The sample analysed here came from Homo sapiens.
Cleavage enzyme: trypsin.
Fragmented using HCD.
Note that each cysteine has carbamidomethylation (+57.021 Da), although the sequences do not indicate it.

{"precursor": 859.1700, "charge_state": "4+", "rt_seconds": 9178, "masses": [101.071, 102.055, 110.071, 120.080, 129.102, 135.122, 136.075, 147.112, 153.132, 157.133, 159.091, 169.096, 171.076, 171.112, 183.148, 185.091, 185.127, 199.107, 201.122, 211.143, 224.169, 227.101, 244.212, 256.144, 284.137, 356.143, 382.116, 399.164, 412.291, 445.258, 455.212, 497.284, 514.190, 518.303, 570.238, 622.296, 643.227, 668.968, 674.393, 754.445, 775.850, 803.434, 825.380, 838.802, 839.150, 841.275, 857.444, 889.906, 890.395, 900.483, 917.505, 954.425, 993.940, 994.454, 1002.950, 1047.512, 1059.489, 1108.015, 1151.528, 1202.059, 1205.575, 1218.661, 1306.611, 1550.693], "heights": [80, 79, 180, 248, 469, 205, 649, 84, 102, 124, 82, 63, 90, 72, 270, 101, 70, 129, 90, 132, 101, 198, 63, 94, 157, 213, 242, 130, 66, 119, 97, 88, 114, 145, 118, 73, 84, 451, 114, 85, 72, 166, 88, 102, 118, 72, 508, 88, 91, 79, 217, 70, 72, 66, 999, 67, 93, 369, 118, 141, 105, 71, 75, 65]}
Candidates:
* ALKVLDNYLTSPLPEEVDETSAEDEGVSQRK with an M+1 precursor (fairly confident, 90%)
Monoisotopic mass: 3431.6944 Da
Source protein: Chloride intracellular channel protein 1 (CLIC1, O00299)
Protein's organism: Homo sapiens
Measured neutral mass: 3432.651 Da (M+1 peak)
Order not shown by the fragments: A1-L2, K3-V4, L5-N7, D18-E19, S21-A22, E23-D24, G26-V27, S28-R30
Assignments:
147.11: y1
518.30: y4
674.39: y6
803.43: y7
1047.51: y9
1205.58: y11
1306.61: y12
1550.69: y14
775.85: y14(2+)
825.38: y15(2+)
889.91: y16(2+)
954.43: y17(2+)
1002.95: y18(2+)
668.97: y18(3+)
1059.49: y19(2+)
1108.02: y20(2+)
1151.53: y21(2+)
1202.06: y22(2+)
185.13: b2
412.29: b4
754.45: b7
917.51: b8
1218.66: b11
129.10: y1-H2O
993.94: y18-H2O(2+)
900.48: b8-NH3
157.13: a2
183.15: internal-PL-CO
185.09: internal-SP
199.11: internal-PE-CO
211.14: internal-PL
227.10: internal-PE
356.14: internal-PEE
455.21: internal-PEEV
570.24: internal-PEEVD
101.07: Imm-Q
102.06: Imm-E
136.08: Imm-Y